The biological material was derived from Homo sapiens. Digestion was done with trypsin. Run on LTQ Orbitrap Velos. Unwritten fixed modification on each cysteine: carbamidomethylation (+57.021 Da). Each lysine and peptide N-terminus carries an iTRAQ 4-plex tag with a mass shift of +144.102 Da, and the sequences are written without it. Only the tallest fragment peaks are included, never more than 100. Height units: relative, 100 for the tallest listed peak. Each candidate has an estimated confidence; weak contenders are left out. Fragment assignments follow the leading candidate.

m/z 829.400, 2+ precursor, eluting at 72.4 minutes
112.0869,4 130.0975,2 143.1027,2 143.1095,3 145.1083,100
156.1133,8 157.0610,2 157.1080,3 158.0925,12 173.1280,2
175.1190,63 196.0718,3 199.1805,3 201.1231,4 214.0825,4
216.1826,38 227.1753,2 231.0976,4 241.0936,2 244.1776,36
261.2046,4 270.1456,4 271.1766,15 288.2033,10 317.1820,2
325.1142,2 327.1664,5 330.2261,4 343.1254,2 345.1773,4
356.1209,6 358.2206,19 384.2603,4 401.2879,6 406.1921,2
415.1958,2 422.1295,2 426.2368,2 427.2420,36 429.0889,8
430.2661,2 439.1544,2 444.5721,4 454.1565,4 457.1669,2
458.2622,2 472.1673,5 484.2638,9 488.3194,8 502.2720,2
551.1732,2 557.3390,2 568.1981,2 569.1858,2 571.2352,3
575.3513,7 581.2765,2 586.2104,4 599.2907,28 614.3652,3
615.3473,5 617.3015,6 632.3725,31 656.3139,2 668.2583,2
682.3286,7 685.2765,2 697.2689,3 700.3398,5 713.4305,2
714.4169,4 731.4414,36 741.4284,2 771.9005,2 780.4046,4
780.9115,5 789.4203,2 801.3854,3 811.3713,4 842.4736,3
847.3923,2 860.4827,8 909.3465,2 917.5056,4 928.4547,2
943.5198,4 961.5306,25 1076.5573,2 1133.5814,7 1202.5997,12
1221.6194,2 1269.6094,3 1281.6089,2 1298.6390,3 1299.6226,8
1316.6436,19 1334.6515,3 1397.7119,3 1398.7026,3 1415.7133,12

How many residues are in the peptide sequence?
Its length is 14 residues.

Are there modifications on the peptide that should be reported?
Yes. The peptide carries the following: phosphorylation on S3.

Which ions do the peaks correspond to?
y1 at 175.1190, y2 at 288.2033, y3 at 401.2879, y4 at 488.3194, y5 at 575.3513, y6 at 632.3725, y7 at 731.4414, y8 at 860.4827, y9 at 961.5306, y10 at 1076.5573, y11 at 1133.5814, b1 at 244.1776, b2 at 358.2206, b5 at 697.2689, y1-H2O at 157.1080, y1-NH3 at 158.0925, y2-NH3 at 271.1766, y3-NH3 at 384.2603, y5-H2O at 557.3390, y6-H2O at 614.3652, y6-NH3 at 615.3473, y7-H2O at 713.4305, y7-NH3 at 714.4169, y8-H2O at 842.4736, y9-H2O at 943.5198, y12-H3PO4 at 1202.5997, y13-H3PO4 at 1316.6436, b3-H3PO4 at 427.2420, b4-H3PO4 at 484.2638, b5-H3PO4 at 599.2907, b6-H3PO4 at 700.3398, b7-H2O at 909.3465, b8-H3PO4 at 928.4547, a1 at 216.1826, a2 at 330.2261, prec-H3PO4++ at 780.4046, SL-CO internal at 173.1280, LL-CO internal at 199.1805, SL internal at 201.1231, LL internal at 227.1753, TE internal at 231.0976, GSSL internal at 345.1773, Imm-R-NH3 at 112.0869, cleaved tag at 145.1083, prec-H3PO4++ isotope at 780.9115

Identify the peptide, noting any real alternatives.
VNS(+79.97)GDTEVGSSLLR
Match confidence: very high